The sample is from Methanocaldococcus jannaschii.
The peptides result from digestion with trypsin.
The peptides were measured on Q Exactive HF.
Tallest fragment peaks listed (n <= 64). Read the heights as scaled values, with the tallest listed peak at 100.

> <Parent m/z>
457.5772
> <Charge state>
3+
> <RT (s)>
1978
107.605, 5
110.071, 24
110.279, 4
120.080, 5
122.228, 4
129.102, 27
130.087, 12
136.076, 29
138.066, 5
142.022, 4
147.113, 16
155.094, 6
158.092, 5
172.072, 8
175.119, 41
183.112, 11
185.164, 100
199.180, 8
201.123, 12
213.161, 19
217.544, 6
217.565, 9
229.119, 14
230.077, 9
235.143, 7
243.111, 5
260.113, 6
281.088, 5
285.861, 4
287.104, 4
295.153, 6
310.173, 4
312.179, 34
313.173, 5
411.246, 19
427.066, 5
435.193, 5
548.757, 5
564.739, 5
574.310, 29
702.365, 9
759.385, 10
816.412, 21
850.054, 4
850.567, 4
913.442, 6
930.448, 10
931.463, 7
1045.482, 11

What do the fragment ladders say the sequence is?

Given a precursor m/z of 457.5772 and a charge of 3+, the neutral mass equals 1369.710 Da.

y series | from C-terminus | start H2O + H+ (19.018):
y1 175.119: +156.101 = R
y2 312.179: +137.060 = H
y3 411.246: +99.067 = V
y4 574.310: +163.064 = Y
y5 702.365: +128.055 = Q
y6 759.385: +57.020 = G
y7 816.412: +57.027 = G
y8 930.448: +114.036 = N
y9 1045.482: +115.034 = D
Interval from the last y ion to the full peptide (MH+): 325.24 = a gap (residues unknown)

That gives [325.24]DNGGQYVHR; these steps do not settle the rest.

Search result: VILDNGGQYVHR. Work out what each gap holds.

Gap 325.24 -> VIL (325.237)
The peptide's calculated mass is 1369.710 Da.

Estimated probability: 99%
Peak identities: 175.119 = y1, 312.179 = y2, 411.246 = y3, 574.310 = y4, 702.365 = y5, 759.385 = y6, 816.412 = y7, 930.448 = y8, 1045.482 = y9, 213.161 = b2, 158.092 = y1-NH3, 295.153 = y2-NH3, 913.442 = y8-NH3, 185.164 = a2, 172.072 = int(NG), 201.123 = int(LD-CO), 229.119 = int(LD), 230.077 = int(DN), 243.111 = int(GGQ), 110.071 = immonium H, 136.076 = immonium Y